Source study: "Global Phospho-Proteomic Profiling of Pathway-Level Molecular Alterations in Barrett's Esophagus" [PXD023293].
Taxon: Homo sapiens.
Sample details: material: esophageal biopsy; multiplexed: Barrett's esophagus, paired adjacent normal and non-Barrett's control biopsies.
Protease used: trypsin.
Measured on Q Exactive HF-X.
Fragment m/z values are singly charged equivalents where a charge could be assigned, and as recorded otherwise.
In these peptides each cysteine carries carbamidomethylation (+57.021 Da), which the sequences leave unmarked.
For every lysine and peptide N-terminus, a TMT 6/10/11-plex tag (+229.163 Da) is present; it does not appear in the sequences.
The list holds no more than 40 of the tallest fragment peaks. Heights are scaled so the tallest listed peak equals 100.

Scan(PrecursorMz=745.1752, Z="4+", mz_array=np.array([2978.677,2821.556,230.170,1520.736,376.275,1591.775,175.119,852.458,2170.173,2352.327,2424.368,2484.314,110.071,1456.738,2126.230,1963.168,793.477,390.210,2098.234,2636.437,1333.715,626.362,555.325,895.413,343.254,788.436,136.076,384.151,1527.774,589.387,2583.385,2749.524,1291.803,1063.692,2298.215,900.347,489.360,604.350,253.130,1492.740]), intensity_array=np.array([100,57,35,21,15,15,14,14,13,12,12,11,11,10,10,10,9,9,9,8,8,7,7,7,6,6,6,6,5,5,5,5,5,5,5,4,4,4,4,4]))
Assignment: IYSLKVECGPKYPEAPPSVR
Confidence: highly likely, 90%
Chemical formula: C128[13C]12H224N29[15N]3O36S
Calculated monoisotopic mass: 2976.6715 Da
Precursor mass error: +0.1 ppm
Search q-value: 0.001
Residues whose order the peaks leave open: Y2-K5, V6-E7, C8-K11, P13-E14, P16-V19
Labelled peaks:
| m/z | ion |
|---|---|
| 175.119 | y1 |
| 555.325 | y5 |
| 626.362 | y6 |
| 852.458 | y8 |
| 343.254 | b1 |
| 1063.692 | b5 |
| 1291.803 | b7 |
| 1963.168 | b11 |
| 2126.230 | b12 |
| 2352.327 | b14 |
| 2098.234 | a12 |
| 136.076 | Imm-Y |
| 230.170 | tag ion |